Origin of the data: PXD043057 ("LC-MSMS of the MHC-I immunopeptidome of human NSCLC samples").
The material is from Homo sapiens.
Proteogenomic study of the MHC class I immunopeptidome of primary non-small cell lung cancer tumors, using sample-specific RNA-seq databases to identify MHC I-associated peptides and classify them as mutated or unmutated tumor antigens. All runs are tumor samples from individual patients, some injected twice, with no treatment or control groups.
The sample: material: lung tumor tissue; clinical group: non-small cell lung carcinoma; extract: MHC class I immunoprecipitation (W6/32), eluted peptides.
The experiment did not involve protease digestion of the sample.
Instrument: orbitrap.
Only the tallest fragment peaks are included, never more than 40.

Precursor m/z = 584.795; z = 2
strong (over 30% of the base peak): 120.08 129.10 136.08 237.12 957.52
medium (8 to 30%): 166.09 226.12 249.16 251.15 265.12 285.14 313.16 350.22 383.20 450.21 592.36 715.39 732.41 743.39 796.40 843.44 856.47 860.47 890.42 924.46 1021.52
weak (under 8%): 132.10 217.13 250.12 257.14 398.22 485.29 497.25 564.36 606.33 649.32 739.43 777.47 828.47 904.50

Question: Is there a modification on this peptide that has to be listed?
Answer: Yes, list oxidation on M8.

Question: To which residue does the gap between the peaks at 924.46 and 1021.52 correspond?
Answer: Spacing 97.06 -> proline (P), residue mass 97.05.

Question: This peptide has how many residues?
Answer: 9 residues long.

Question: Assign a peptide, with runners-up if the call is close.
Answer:
#1 FPQDRVFM(+15.99)L (prob. 0.99)

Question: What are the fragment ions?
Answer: [(132.10, "y1"), (796.40, "y6"), (924.46, "y7"), (1021.52, "y8"), (743.39, "b6"), (732.41, "y6-CH4SO"), (860.47, "y7-CH4SO"), (957.52, "y8-CH4SO"), (217.13, "a2"), (715.39, "a6"), (497.25, "internal PQDR"), (120.08, "immonium F")]
Another precursor seems to contribute: TYNKVLHFF, charge 2, m/z 584.81; its peaks: y1 166.09, b2 265.12, y2 313.16, y3 450.21, b5 606.33, b7 856.47, y7 904.50